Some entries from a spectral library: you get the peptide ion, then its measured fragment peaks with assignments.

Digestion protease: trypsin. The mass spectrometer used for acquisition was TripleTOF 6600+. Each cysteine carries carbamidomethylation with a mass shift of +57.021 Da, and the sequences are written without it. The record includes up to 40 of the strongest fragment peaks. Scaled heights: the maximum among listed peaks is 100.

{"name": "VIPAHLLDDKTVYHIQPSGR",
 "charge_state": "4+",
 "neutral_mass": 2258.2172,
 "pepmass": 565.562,
 "peak_list": [[110.067, 5], [129.101, 6], [147.077, 8], [175.118, 4, "y1"], [185.164, 74, "a2"], [213.159, 19, "b2"], [228.135, 4], [251.149, 4, "int(HL)"], [306.156, 10, "int(PAH)"], [343.160, 6], [416.226, 18, "y4"], [442.236, 5], [513.027, 10], [527.259, 6, "y5-17"], [532.326, 5, "int(PAHLL)"], [544.282, 22, "y5"], [576.233, 5], [579.310, 7, "y10^2+"], [647.349, 13, "int(PAHLLD)"], [654.343, 6], [657.372, 15, "y6"], [683.363, 4], [752.410, 5], [752.894, 5], [758.888, 5], [762.381, 6], [779.367, 5], [779.372, 20], [794.426, 5, "y7"], [794.429, 9], [802.448, 10], [957.493, 5, "y8"], [1390.708, 10], [1400.729, 17, "y12"], [1628.837, 11, "y14"], [1741.925, 11, "y15"], [1878.995, 13, "y16"], [1950.019, 9, "y17"], [2047.069, 100, "y18"], [2047.081, 42]]}
Probability correct: 99%

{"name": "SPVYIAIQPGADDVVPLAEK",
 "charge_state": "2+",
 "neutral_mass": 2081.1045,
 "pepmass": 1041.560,
 "peak_list": [[129.101, 6, "y1-18"], [197.126, 2, "int(PV)"], [284.160, 13, "b3"], [347.188, 3, "y3"], [348.188, 3], [360.191, 3, "int(PVY)"], [411.226, 3, "int(DVVP)"], [419.227, 5, "a4"], [447.223, 17, "b4"], [468.280, 3], [473.277, 4, "int(PVYI)"], [532.310, 8, "a5"], [542.295, 4, "b5-18"], [544.310, 8, "int(PVYIA)"], [557.327, 41, "y5"], [560.306, 22, "b5"], [603.345, 6, "a6"], [613.332, 5, "b6-18"], [631.347, 47, "b6"], [654.305, 8], [656.392, 4, "y6"], [657.398, 5, "int(PVYIAI)"], [716.433, 6, "a7"], [726.417, 3, "b7-18"], [744.426, 28, "b7"], [759.411, 5], [761.450, 5], [782.365, 3], [785.452, 3], [872.489, 28, "b8"], [935.468, 3], [1056.557, 3, "y10"], [1113.578, 5, "y11"], [1210.635, 100, "y12"], [1320.685, 4, "y13-18"], [1321.666, 24, "y13-17"], [1338.691, 23, "y13"], [1372.705, 3], [1451.776, 26, "y14"], [2743.399, 12]]}
Probability correct: 99%